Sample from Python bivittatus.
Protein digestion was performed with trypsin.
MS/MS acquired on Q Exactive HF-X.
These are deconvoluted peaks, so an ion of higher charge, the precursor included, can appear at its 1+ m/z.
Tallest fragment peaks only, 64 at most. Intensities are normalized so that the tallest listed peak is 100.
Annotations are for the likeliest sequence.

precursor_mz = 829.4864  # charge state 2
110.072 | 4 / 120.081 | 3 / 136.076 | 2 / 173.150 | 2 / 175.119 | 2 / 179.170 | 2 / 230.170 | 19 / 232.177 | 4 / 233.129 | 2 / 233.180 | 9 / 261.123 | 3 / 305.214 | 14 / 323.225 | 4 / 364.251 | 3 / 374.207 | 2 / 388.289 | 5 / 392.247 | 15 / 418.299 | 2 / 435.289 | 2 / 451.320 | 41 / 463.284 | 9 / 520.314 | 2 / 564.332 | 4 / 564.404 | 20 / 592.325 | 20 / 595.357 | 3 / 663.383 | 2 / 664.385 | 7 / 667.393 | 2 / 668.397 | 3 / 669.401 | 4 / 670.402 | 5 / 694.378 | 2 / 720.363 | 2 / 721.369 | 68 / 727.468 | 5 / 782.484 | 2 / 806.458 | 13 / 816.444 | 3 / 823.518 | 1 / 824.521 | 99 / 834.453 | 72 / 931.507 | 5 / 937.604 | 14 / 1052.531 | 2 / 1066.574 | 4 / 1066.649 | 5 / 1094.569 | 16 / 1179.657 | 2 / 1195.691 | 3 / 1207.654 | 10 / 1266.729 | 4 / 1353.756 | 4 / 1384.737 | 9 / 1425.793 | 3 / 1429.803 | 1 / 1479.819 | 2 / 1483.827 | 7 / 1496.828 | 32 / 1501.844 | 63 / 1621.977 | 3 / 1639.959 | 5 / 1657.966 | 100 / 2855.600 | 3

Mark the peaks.
y1 451.320
y2 564.404
y3 727.468
y4 824.521
y5 937.604
y6 1066.649
y7 1195.691
y8 1266.729
b1 392.247
b2 463.284
b3 592.325
b4 721.369
b5 834.453
b6 931.507
b7 1094.569
b8 1207.654
b5-H2O 816.444
a1 364.251
a2 435.289
a3 564.332
a5 806.458
a7 1066.574
a8 1179.657
parent 1657.966
internal-PY-CO 233.129
internal-PY 261.123
internal-LPY 374.207
imm(Y) 136.076
intact tag 305.214

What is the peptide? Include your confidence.
(+304.21)-SAEELPYLK(+304.21)
Reliability: 0.99

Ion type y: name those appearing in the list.
y1, y2, y3, y4, y5, y6, y7 and y8.

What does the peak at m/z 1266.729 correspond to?
The signal at m/z 1266.729 is annotated y8: the last 8 residues (AEELPYLK), charge 1+.

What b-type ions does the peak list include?
b1, b2, b3, b4, b5, b6, b7 and b8.

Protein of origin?
6-phosphofructo-2-kinase/fructose-2, 6-bisphosphatase 1 isoform X1 (PFKFB1, A0A9F2QVY5), residues 407 to 415.